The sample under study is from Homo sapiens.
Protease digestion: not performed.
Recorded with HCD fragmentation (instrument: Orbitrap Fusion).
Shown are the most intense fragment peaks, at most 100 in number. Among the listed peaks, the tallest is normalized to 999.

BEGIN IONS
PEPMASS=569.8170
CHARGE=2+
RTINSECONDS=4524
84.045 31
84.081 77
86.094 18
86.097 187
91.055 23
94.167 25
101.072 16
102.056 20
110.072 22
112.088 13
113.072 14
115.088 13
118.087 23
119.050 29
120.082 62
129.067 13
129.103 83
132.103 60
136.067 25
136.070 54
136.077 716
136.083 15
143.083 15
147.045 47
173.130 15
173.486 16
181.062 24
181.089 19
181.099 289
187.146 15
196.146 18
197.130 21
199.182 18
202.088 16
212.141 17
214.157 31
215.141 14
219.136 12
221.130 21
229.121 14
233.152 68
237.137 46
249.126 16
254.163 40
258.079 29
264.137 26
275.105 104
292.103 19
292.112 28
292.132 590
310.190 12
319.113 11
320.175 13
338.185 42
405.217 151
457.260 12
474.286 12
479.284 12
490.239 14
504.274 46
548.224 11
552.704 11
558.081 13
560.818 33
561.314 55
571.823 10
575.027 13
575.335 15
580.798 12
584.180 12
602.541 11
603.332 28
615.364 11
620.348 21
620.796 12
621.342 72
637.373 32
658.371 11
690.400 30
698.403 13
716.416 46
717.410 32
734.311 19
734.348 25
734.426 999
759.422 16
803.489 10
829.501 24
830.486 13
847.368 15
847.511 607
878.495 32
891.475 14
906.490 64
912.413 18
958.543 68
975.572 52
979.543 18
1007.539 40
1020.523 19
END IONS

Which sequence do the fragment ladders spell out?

For the precursor at m/z 569.8170 in charge state 2+, the neutral mass is 1137.619 Da.

y series | from C-terminus | start H2O + H+ (19.018):
y1 132.103: +113.085 = L/I
y2 233.152: +101.049 = T
y? 637.373: +404.221 = a gap that this step does not resolve
y? 734.426: +97.053 = P
y? 847.511: +113.085 = L/I
y? 975.572: +128.061 = Q
What remains between the final y ion and the whole peptide (MH+)? 163.05 = Y

Reading the b ions from the N-terminus, with a proton (1.007) as the start:
b2 292.132: +291.125 = a gap that could be Q + Y
b3 405.217: +113.085 = L/I
b5 658.371: +253.154 = a gap that could be P + R
b6 759.422: +101.051 = T
b7 906.490: +147.068 = F
b8 1007.539: +101.049 = T
Gap from the last b ion to MH+ - H2O: 113.08 = L/I

Given the precursor mass, the b ion at 658.371 and the y ion at 637.373 break bonds that are 156.11 apart: R

The peptide in the match is YQIPRTFTL, at 1137.618 Da by calculation. These steps cannot tell L from I.

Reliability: secure
Ion assignments: 84.045 imm(Q-NH3) | 86.097 imm(L/I) | 101.072 imm(Q) | 112.088 imm(R-NH3) | 120.082 imm(F) | 132.103 y1 | 136.077 imm(Y) | 215.141 y2-H2O | 221.130 int(TF-CO) | 233.152 y2 | 249.126 int(TF) | 254.163 int(PR) | 264.137 a2 | 275.105 b2-NH3 | 292.132 b2 | 405.217 b3 | 479.284 y8-H2O++ | 504.274 b8++ | 560.818 parent-H2O++ | 561.314 parent-NH3++ | 603.332 int(PRTFT) | 620.348 y5-NH3 | 637.373 y5 | 658.371 b5 | 716.416 y6-H2O | 734.426 y6 | 759.422 b6 | 829.501 y7-H2O | 830.486 y7-NH3 | 847.511 y7 | 878.495 a7 | 906.490 b7 | 958.543 y8-NH3 | 975.572 y8 | 979.543 a8 | 1007.539 b8